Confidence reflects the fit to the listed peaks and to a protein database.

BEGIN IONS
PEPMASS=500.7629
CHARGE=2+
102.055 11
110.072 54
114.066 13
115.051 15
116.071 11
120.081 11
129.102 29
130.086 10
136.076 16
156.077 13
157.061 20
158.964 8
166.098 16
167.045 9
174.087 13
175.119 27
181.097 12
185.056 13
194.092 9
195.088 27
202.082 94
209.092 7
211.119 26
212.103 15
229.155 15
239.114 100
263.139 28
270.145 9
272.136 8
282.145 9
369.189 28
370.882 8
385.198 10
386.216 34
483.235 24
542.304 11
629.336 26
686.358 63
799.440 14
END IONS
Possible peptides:
  SNLGSGVPNR (confidence 0.99)
Modifications: none
Molecular formula: C40H69N15O15
Calculated monoisotopic mass: 999.5098 Da
Precursor mass error: +1.5 ppm
Share of listed intensity explained: 43%
Backbone bonds with an ion: 6 of 9
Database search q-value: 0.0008
Precursor neutral mass: 999.511 Da
Order not shown by the fragments: S1-N2, G6-V7, P8-N9
Explained peaks:
y1	175.119
y3	386.216
y5	542.304
y6	629.336
y7	686.358
y8	799.440
b2	202.082
y2-NH3	272.136
y3-NH3	369.189
y5-NH3 2+	263.139
b2-NH3	185.056
a2	174.087
int PN	212.103

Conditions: The biological material was derived from Rattus norvegicus. Protease for the digest: trypsin.